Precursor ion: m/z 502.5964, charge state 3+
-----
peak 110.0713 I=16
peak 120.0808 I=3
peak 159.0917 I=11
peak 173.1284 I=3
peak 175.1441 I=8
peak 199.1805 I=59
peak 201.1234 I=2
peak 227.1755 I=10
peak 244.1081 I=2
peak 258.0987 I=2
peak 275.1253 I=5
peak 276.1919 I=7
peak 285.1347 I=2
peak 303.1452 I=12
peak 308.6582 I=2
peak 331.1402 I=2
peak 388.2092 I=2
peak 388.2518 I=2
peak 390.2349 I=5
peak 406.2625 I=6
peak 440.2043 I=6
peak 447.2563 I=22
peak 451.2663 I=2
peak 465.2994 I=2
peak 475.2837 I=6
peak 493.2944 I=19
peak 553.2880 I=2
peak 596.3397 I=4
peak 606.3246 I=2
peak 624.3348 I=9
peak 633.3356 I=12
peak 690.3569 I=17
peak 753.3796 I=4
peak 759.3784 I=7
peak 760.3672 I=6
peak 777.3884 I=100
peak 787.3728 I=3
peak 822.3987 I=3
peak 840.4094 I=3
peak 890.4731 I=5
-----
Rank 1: [TMTpro]-TSMESLIHHF, probability 99%
Modified residues: a TMTpro tag on the N-terminus; Formula: C61[13C]7H105N15[15N]2O19S; Error: +0.3 ppm; Matched intensity: 26%; Organism: Mus musculus; Measured neutral mass: 1504.767 Da; Specificity: one end was not made by the enzyme
Assignments:
110.0713 → immonium H
120.0808 → immonium F
285.1347 → y2-H2O
303.1452 → y2
388.2092 → int IHH
406.2625 → b1
440.2043 → y3
451.2663 → int SLIH
465.2994 → a2
475.2837 → b2-H2O
493.2944 → b2
553.2880 → y4
596.3397 → a3
606.3246 → b3-H2O
624.3348 → b3
753.3796 → b4
822.3987 → b5-H2O
840.4094 → b5

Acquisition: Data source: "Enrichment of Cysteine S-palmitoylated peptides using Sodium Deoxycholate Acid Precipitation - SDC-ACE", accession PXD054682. Species listed for the study: Acyrthosiphon pisum and Mus musculus. Digestion was done with trypsin. Precursors were fragmented using HCD.